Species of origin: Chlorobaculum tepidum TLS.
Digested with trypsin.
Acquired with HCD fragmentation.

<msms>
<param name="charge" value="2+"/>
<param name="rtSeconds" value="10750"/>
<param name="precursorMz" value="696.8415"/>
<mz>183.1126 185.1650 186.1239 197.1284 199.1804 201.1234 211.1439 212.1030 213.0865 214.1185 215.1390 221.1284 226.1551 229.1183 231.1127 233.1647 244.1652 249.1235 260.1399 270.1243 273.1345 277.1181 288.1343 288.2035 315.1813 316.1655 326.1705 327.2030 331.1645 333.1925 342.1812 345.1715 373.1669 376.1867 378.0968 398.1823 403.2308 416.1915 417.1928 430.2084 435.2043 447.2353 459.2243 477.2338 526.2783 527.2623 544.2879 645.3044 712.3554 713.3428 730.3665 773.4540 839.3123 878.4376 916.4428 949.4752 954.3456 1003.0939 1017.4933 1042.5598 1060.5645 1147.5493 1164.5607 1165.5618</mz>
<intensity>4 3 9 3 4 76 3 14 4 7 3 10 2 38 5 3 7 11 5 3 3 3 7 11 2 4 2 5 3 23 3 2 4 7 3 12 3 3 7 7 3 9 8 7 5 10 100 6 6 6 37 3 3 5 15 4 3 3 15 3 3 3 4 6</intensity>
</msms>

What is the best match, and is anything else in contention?
* DLFTWWPNWK	near certain, 99%

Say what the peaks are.
333.1925 -> y2, 447.2353 -> y3, 544.2879 -> y4, 730.3665 -> y5, 916.4428 -> y6, 1017.4933 -> y7, 1164.5607 -> y8, 229.1183 -> b2, 376.1867 -> b3, 477.2338 -> b4, 315.1813 -> y2-H2O, 316.1655 -> y2-NH3, 430.2084 -> y3-NH3, 526.2783 -> y4-H2O, 527.2623 -> y4-NH3, 713.3428 -> y5-NH3, 459.2243 -> b4-H2O, 645.3044 -> b5-H2O, 201.1234 -> a2, 212.1030 -> PN internal, 221.1284 -> FT-CO internal, 231.1127 -> FT-H2O internal, 249.1235 -> FT internal, 260.1399 -> TW-CO internal, 270.1243 -> TW-H2O internal, 288.1343 -> TW internal, 345.1715 -> WW-CO internal, 373.1669 -> WW internal, 398.1823 -> WPN internal, 417.1928 -> FTW-H2O internal, 435.2043 -> FTW internal

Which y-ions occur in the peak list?
y2, y3, y4, y5, y6, y7 and y8.

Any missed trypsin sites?
The peptide contains none.